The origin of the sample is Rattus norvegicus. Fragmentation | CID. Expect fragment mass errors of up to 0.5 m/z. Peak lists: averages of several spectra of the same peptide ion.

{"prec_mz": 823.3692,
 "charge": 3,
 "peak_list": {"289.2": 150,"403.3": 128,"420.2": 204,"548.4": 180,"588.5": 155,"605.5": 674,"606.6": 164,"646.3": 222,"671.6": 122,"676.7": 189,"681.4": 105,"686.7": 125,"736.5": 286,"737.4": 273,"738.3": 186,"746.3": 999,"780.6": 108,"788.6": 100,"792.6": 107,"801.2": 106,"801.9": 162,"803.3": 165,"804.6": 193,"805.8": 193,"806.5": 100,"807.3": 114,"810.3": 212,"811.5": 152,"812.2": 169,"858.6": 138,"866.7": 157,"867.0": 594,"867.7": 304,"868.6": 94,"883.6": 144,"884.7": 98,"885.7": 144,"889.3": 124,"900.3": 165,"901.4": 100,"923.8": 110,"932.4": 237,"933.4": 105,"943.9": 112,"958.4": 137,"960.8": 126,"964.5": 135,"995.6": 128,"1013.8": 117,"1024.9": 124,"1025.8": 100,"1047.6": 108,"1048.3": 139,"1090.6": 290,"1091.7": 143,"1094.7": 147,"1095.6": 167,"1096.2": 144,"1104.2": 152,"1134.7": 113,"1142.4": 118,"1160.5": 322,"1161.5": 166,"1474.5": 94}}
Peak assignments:
605.5 y5+
867.0 b14++
1160.5 b9+
1090.6 b18++ or y9-H2O+
736.5 y6+
932.4 b15++
420.2 y3+
548.4 y4+
1161.5 b9+ M+1
900.3 b7+ or y15++
606.6 y5+ M+1
289.2 y2+
995.6 y8+
403.3 y3-NH3+
1024.9 b17++
1047.6 b8+
792.6 b13-H2O++
Possible identities:
1. FDYEDTEFLSLLQMMGQMNR 99%
PTMs: none
Molecular formula: C107H162N26O35S3
Theoretical neutral mass: 2467.0858 Da
Bonds covered: 8 of 19
Protein: Cytochrome P450 2A1 (Cyp2a1, P11711)
Taxon: Rattus norvegicus
Order taken from the database: F1-F8, S10-L12, Q13-M14, N19-R20